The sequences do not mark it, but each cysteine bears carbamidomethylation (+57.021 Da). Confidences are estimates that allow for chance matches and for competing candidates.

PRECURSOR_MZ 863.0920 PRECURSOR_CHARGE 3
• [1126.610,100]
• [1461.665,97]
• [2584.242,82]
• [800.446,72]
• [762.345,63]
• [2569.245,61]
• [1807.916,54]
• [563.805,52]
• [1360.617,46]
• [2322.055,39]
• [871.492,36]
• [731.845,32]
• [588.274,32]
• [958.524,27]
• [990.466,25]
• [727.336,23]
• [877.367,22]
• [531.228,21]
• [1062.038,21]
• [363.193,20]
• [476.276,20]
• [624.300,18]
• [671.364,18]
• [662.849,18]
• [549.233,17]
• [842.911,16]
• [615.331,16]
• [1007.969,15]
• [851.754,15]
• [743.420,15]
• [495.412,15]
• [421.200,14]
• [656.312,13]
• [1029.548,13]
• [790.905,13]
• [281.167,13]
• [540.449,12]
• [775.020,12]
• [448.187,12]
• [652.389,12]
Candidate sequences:
1) CSTVTNVDINAANTPASAGPLGLESK, probability 99%
Mods: only the fixed ones; Formula: C107H179N31O41S; Mass error: -2.1 ppm; Intensity explained: 64%; Backbone bonds with an ion: 15 of 25; Source protein: adenylate kinase (CHLRE_07g325723v5, A8JH21); Protein positions: 75-100; Species: Chlamydomonas reinhardtii
Annotation:
363.193  y3
448.187  b4
476.276  y4
531.228  b5-H2O
549.233  b5
563.805  y12²⁺
662.849  y14-NH3²⁺
671.364  y14²⁺
743.420  y7
762.345  b7
790.905  y17-NH3²⁺
800.446  y8
871.492  y9
877.367  b8
958.524  y10
990.466  b9
1029.548  y11
1062.038  y22-NH3²⁺
1126.610  y12
1360.617  b13
1461.665  b14
1807.916  y19-H2O

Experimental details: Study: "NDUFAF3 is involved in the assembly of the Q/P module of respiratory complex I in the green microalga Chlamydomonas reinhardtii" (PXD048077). Organism(s): Chlamydomonas reinhardtii. The study asks how mitochondrial complex I, including the ferredoxin bridge and carbonic anhydrase domain, is assembled in Chlamydomonas reinhardtii, focusing on the assembly factor NDUFAF3. Mitochondria from a strain with C-terminally 3xFLAG-tagged NDUFAF3 were used for anti-FLAG immunoprecipitations, compared with wild-type mitochondria. Protein G immunoprecipitations with or without TYKY antibodies were also run, and interacting proteins were identified by mass spectrometry. Experimental condition: material: purified mitochondria; extract: immunoprecipitation eluate. Proteolysis: trypsin. Spectra were acquired on Q Exactive.